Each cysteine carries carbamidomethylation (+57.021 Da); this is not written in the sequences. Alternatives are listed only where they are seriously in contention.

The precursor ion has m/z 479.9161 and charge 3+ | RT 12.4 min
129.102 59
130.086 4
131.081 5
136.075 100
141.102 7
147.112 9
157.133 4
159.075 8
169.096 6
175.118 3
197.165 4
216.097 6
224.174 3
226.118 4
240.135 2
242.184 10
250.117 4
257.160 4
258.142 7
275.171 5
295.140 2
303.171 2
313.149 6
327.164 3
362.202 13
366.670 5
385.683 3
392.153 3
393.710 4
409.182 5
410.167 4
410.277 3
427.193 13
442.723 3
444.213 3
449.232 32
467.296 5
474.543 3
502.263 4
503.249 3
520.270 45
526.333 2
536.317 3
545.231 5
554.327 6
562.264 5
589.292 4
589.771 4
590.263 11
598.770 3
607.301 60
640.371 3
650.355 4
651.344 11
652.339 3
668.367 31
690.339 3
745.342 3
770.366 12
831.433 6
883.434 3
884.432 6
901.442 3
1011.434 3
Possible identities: {"KLPAGSNYSASSQK": "near certain, 99%"}
Mods: none
Mass error: +0.4 ppm
Bonds covered: 11 of 13
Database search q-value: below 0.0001
Protein: Nuclear pore complex protein 5 (npp-5, Q19131)
Organism: Caenorhabditis elegans
Peak assignments: 129.102 (y1-H2O) | 130.086 (y1-NH3) | 131.081 (int SA-CO) | 136.075 (imm(Y)) | 141.102 (int PA-CO) | 147.112 (y1) | 159.075 (int SA) | 169.096 (int PA) | 216.097 (int SQ) | 224.174 (b2-H2O) | 226.118 (int PAG) | 242.184 (b2) | 257.160 (y2-H2O) | 258.142 (y2-NH3) | 275.171 (y2) | 313.149 (int PAGS) | 362.202 (y3) | 385.683 (y7^2) | 410.277 (b4) | 427.193 (int PAGSN) | 449.232 (y4) | 467.296 (b5) | 502.263 (y5-H2O) | 503.249 (y5-NH3) | 520.270 (y5) | 526.333 (a6) | 536.317 (b6-H2O) | 554.327 (b6) | 589.292 (y6-H2O) | 589.771 (y12-H2O^2) | 590.263 (y12-NH3^2) | 598.770 (y12^2) | 607.301 (y6) | 640.371 (a7) | 650.355 (b7-H2O) | 651.344 (b7-NH3) | 668.367 (b7) | 770.366 (y7) | 831.433 (b8) | 901.442 (b9-NH3) | 1011.434 (y10-NH3)

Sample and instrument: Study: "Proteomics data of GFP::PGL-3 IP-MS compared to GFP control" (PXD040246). The sample was sourced from Caenorhabditis elegans. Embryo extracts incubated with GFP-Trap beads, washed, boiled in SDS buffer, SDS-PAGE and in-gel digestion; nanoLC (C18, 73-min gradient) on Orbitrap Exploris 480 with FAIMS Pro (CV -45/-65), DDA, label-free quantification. Conditions of this sample: material: embryos; treatment: heat stress (26 °C); extract: GFP-Trap immunoprecipitation. Enzymatic digestion was performed using trypsin. The mass spectrometer used was Orbitrap Exploris 480, with HCD as the fragmentation method.